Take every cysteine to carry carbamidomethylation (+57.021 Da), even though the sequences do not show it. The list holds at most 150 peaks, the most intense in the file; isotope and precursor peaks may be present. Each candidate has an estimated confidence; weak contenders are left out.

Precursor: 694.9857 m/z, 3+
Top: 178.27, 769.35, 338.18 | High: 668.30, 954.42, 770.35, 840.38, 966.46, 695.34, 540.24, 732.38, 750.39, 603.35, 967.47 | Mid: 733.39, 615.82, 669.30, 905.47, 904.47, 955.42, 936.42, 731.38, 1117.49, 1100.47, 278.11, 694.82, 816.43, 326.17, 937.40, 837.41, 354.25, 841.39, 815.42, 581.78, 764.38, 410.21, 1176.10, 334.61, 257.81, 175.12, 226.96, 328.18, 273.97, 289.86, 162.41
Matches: {"KFVEVM[Oxidation]SEYNATQSDYR": "99%"}
Modifications: oxidation on M6; Molecular formula: C90H135N23O32S; Calculated monoisotopic mass: 2081.9364 Da; Mass error: -0.6 ppm; Bond coverage: 11 of 16; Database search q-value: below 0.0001; Protein: Syntaxin-1A (STX1A, A0A096MXE1); Residues: 126-142; Observed mass: 2081.935 Da; Order not shown by the fragments: K1-V5, S14-D15
Assigned peaks: y1 175.12, internal YN 278.11, y2 338.18, b7-H2O 2+ 410.21, y4 540.24, b5 603.35, y5 668.30, y5 M+1 669.30, b6 750.39, y6 769.35, y6 M+1 770.35, b7 837.41, y7 840.38, y7 M+1 841.39, y8-H2O 936.42, y8-NH3 937.40, y8 954.42, y8 M+1 955.42, b8 966.46, b8 M+1 967.47, y9-NH3 1100.47, y9 1117.49

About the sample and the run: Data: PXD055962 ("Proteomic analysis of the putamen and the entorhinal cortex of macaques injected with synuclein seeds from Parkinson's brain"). Sample details: organism: Papio (baboon). Digestion: trypsin. Spectra were acquired by HCD fragmentation; the instrument was Orbitrap Fusion Lumos.